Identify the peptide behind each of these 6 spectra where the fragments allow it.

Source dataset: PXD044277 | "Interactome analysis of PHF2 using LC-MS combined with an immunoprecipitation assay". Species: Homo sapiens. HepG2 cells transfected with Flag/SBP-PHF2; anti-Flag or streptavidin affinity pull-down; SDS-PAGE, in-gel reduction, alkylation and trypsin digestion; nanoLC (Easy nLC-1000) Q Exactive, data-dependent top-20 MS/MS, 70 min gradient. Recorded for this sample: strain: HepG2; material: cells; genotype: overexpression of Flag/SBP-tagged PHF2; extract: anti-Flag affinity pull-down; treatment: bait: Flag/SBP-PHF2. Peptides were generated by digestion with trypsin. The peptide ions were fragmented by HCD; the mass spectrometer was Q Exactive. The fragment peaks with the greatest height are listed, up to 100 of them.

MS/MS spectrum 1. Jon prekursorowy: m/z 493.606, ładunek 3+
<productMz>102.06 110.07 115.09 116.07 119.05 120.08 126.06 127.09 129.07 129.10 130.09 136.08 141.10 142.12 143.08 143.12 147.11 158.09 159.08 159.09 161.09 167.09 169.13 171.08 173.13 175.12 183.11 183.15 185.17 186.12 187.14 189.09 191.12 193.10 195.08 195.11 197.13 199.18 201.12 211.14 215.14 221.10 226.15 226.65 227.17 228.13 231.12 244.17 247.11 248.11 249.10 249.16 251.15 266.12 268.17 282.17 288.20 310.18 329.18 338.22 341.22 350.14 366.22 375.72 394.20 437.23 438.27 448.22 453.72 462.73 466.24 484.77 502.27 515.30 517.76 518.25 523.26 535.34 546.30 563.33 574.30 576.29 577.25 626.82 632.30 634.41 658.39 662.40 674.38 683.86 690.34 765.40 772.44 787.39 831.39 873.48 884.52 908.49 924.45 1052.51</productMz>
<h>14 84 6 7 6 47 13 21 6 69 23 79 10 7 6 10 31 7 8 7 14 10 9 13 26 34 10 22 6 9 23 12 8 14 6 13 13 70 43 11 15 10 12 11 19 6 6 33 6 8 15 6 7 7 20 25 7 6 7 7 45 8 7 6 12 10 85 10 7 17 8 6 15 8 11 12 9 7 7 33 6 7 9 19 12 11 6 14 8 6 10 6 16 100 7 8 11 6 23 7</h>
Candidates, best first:
* LLTVQHPLEE[Carbamidomethyl]SR (prob. 0.70)
* LLTVQHPLE[Carbamidomethyl]ESR (prob. 0.05)
Peaks accounted for under the best match: {"y1": 175.12, "y3": 448.22, "y4": 577.25, "y5": 690.34, "y6": 787.39, "y6++": 394.20, "y7": 924.45, "y7++": 462.73, "y8": 1052.51, "y9++": 576.29, "y10++": 626.82, "b2": 227.17, "y1-NH3": 158.09, "y7-H2O++": 453.72, "y8-H2O++": 517.76, "y8-NH3++": 518.25, "b7-NH3": 772.44, "a2": 199.18, "internal TVQ": 329.18, "immonium E": 102.06, "immonium H": 110.07}

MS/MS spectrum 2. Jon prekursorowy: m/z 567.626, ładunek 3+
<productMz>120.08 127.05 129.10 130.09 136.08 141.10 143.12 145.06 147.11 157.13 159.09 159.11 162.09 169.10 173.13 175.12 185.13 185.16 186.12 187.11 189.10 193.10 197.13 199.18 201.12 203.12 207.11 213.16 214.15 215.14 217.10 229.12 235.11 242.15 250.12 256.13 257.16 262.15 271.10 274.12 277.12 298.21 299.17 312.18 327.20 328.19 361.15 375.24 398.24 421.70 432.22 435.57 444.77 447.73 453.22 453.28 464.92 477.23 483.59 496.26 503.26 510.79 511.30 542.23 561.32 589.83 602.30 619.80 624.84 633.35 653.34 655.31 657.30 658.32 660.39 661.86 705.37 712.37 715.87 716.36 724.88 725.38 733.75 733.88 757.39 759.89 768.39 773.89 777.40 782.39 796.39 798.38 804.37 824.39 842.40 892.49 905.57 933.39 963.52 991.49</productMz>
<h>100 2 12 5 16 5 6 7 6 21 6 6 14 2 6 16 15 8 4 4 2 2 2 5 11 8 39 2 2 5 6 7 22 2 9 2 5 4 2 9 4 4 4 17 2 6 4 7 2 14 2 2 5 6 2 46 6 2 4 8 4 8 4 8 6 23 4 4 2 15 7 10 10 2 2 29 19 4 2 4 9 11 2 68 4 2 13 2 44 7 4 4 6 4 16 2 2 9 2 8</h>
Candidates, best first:
* FSGSGAGTDFTLK[Carbamidomethyl]ISR (prob. 0.50)
* FSGSGAGTD[Carbamidomethyl]FTLKISR (prob. 0.20)
Peaks accounted for under the best match: {"y1": 175.12, "y2": 262.15, "y3": 375.24, "y11++": 633.35, "y12++": 661.86, "y13++": 705.37, "y14++": 733.88, "y15++": 777.40, "b2": 235.11, "y11-NH3++": 624.84, "y12-NH3++": 653.34, "y14-H2O++": 724.88, "y14-NH3++": 725.38, "y15-H2O++": 768.39, "b2-H2O": 217.10, "b3-H2O": 274.12, "b4-H2O": 361.15, "a2": 207.11, "internal SG-H2O": 127.05, "internal SG": 145.06, "internal IS-CO": 173.13, "internal TL-H2O": 197.13, "internal IS": 201.12, "internal TL": 215.14, "immonium F": 120.08}

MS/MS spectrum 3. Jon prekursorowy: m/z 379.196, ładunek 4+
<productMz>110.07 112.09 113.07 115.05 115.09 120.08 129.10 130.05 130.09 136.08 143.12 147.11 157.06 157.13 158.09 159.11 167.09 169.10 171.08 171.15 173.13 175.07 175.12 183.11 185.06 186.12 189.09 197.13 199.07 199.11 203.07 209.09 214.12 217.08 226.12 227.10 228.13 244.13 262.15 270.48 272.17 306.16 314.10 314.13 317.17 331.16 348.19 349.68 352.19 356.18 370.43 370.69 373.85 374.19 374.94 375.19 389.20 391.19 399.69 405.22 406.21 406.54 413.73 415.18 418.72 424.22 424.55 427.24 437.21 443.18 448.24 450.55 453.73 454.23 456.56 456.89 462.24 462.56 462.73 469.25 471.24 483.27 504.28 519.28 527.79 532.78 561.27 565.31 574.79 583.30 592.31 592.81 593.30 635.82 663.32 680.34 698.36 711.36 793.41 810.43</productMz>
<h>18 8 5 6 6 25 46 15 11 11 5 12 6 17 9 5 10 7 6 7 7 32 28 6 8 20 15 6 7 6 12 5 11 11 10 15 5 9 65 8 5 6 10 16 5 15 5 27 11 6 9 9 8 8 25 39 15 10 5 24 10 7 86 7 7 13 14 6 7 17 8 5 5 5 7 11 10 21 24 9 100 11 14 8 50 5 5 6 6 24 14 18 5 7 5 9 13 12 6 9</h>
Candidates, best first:
* KDSELDKH[Carbamidomethyl]LESR (prob. 0.90)
Theoretical neutral mass: 1512.7532 Da
Order not fixed by the main ion series: none
Peaks accounted for: {"y1": 175.12, "y2": 262.15, "y3": 391.19, "y4": 504.28, "y5": 698.36, "y5++": 349.68, "y6++": 413.73, "y7++": 471.24, "y8++": 527.79, "y8+++": 352.19, "y9++": 592.31, "y10++": 635.82, "y10+++": 424.22, "y11+++": 462.56, "b2": 244.13, "b3": 331.16, "y1-NH3": 158.09, "y6-NH3++": 405.22, "y7-H2O++": 462.24, "y7-NH3++": 462.73, "y8-NH3++": 519.28, "y9-H2O++": 583.30, "b2-H2O": 226.12, "b2-NH3": 227.10, "b3-NH3": 314.13, "b4-NH3": 443.18, "parent-NH3++++": 374.94, "internal DS-CO": 175.07, "internal DS-H2O": 185.06, "internal SE-CO": 189.09, "internal SE-H2O": 199.07, "internal DS": 203.07, "internal SE": 217.08, "internal H[Carbamidomethyl]LE": 437.21, "internal KH[Carbamidomethyl]LE": 565.31, "immonium H": 110.07, "immonium R-NH3": 112.09, "parent-NH3++++ isotope": 375.19, "y9++ isotope": 592.81}

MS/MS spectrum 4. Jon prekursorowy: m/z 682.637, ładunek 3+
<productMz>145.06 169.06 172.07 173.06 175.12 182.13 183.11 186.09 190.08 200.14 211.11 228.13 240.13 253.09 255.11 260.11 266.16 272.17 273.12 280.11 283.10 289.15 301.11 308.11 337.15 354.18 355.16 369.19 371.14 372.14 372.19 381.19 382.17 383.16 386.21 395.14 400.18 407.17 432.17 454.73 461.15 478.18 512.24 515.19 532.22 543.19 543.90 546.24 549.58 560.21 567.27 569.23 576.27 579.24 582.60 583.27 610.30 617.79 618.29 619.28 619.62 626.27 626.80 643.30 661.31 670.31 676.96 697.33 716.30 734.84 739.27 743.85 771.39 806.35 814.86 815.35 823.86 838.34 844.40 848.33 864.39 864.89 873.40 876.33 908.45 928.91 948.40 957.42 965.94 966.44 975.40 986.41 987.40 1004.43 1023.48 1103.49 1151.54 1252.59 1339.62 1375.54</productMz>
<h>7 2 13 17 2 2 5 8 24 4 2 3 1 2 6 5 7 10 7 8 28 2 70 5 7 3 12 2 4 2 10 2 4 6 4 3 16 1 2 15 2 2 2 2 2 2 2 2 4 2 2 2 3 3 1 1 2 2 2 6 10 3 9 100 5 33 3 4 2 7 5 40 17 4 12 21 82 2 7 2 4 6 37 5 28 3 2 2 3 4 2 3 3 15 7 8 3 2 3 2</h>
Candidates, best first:
* N[Deamidated]GQVC[Carbamidomethyl]FSTQDHKPC[Carbamidomethyl]NPR (prob. 0.98)
Theoretical neutral mass: 2044.8843 Da
Order not fixed by the main ion series: C14-N15
Peaks accounted for: {"y1": 175.12, "y2": 272.17, "y4": 546.24, "y5": 643.30, "y6": 771.39, "y7": 908.45, "y7++": 454.73, "y8": 1023.48, "y8++": 512.24, "y9": 1151.54, "y9++": 576.27, "y10": 1252.59, "y10++": 626.80, "y11": 1339.62, "y11++": 670.31, "y12++": 743.85, "y13++": 823.86, "y14++": 873.40, "y14+++": 582.60, "y16++": 965.94, "b2": 173.06, "b3": 301.11, "b4": 400.18, "b5": 560.21, "y3-NH3": 369.19, "y5-NH3": 626.27, "y9-H2O++": 567.27, "y10-H2O++": 617.79, "y11-H2O++": 661.31, "y12-H2O++": 734.84, "y13-H2O++": 814.86, "y13-NH3++": 815.35, "y14-H2O++": 864.39, "y14-NH3++": 864.89, "y15-NH3++": 928.91, "y16-NH3++": 957.42, "b3-H2O": 283.10, "b4-H2O": 382.17, "b4-NH3": 383.16, "b5-NH3": 543.19, "a2": 145.06, "a3": 273.12, "a4": 372.19, "a5": 532.22, "parent-NH3+++": 676.96, "internal GQ": 186.09, "internal QV-CO": 200.14, "internal QV": 228.13, "internal DH": 253.09, "internal VC[Carbamidomethyl]": 260.11, "internal HK": 266.16, "internal C[Carbamidomethyl]F-CO": 280.11, "internal C[Carbamidomethyl]F": 308.11, "internal PC[Carbamidomethyl]N": 372.14, "internal DHK": 381.19, "internal C[Carbamidomethyl]FS": 395.14, "internal VC[Carbamidomethyl]F": 407.17, "internal STQD": 432.17, "y10-H2O++ isotope": 618.29, "y16++ isotope": 966.44}

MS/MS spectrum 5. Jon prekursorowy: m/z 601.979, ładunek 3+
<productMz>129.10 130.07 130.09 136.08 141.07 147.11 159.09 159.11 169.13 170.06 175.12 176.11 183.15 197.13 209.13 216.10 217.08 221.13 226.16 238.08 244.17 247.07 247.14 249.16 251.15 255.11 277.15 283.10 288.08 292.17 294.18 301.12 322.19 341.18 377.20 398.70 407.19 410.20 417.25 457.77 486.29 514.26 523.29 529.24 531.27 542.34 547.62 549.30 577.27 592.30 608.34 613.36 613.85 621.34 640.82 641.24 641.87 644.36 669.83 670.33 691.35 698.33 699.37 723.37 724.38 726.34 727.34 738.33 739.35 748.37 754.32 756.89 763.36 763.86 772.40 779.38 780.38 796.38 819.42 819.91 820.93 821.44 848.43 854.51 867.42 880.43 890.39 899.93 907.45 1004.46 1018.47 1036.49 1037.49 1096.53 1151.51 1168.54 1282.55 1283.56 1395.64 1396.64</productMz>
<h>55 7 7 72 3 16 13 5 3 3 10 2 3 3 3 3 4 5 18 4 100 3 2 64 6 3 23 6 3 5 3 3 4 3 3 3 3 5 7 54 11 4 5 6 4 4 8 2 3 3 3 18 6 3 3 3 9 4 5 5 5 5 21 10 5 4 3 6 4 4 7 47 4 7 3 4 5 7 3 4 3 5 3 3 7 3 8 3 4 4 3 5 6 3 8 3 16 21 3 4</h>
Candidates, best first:
* YKDD[Carbamidomethyl]PVDLRLDIER (prob. 0.60)
* YKDDPVD[Carbamidomethyl]LRLDIER (prob. 0.15)
Peaks accounted for under the best match: {"y1": 175.12, "y3": 417.25, "y3++": 209.13, "y7++": 457.77, "y11++": 699.37, "y12++": 756.89, "y13++": 820.93, "y13+++": 547.62, "b2": 292.17, "b3": 407.19, "b7": 890.39, "y4-H2O": 514.26, "y12-NH3++": 748.37, "immonium Y": 136.08}

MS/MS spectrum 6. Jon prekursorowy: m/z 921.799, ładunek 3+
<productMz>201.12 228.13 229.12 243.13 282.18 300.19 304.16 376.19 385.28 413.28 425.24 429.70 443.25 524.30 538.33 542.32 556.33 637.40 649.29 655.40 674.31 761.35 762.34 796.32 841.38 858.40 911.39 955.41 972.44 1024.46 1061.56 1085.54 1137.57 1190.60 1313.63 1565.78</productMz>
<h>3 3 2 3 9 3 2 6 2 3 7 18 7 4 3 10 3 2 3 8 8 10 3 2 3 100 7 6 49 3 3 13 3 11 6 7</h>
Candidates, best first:
* VSLLEIYNEELFDLLNPSSD[Dehydrated]VSER (prob. 0.75)
* VSLLEIYNEELFDLLNPSS[Dehydrated]DVSER (prob. 0.10)
* VSLLEIYNEELFDLLNPSSDVS[Dehydrated]ER (prob. 0.05)
Peaks accounted for under the best match: {"y2": 304.16, "y6": 674.31, "y7": 761.35, "y8": 858.40, "y8++": 429.70, "y9": 972.44, "y10": 1085.54, "y12": 1313.63, "b3": 300.19, "b4": 413.28, "b5": 542.32, "b6": 655.40, "b9": 1061.56, "b10": 1190.60, "b13": 1565.78, "y8-NH3": 841.38, "y9-NH3": 955.41, "b3-H2O": 282.18, "b5-H2O": 524.30, "b6-H2O": 637.40, "a4": 385.28, "internal LN": 228.13, "internal DL": 229.12, "internal LE": 243.13, "internal LFD": 376.19, "internal SLLE": 443.25}